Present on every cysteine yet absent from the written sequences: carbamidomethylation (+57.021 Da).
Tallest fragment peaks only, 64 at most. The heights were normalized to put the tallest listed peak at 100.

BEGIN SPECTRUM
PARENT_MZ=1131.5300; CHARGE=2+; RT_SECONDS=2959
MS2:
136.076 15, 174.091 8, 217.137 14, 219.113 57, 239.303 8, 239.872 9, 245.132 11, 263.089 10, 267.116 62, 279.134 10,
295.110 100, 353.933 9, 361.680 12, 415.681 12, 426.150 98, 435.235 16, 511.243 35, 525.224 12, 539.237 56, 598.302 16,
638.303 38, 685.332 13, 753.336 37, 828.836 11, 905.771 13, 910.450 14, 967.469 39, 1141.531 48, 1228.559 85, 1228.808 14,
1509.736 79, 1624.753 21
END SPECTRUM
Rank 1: YMMIVDPAISSSGPAGSYRPY
Probability: 99%
Competing matches: -
Monoisotopic mass: 2261.0497 Da; Error: -1.9 ppm; Bond coverage: 13 of 20; Protein match: Lysosomal alpha-glucosidase (GAA, P10253); Residues the ladder does not order: Y1-M2, P7-I9, P14-G16, P20-Y21
What each peak is: 279.134 -> y2, 435.235 -> y3, 598.302 -> y4, 685.332 -> y5, 910.450 -> y8, 967.469 -> y9, 1141.531 -> y11, 1228.559 -> y12, 1509.736 -> y15, 1624.753 -> y16, 295.110 -> b2, 426.150 -> b3, 539.237 -> b4, 638.303 -> b5, 753.336 -> b6, 267.116 -> a2, 511.243 -> a4, 217.137 -> internal MI-CO, 245.132 -> internal MI, 263.089 -> internal MM, 136.076 -> imm Y

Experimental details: This one is from Homo sapiens. Fragmented by HCD.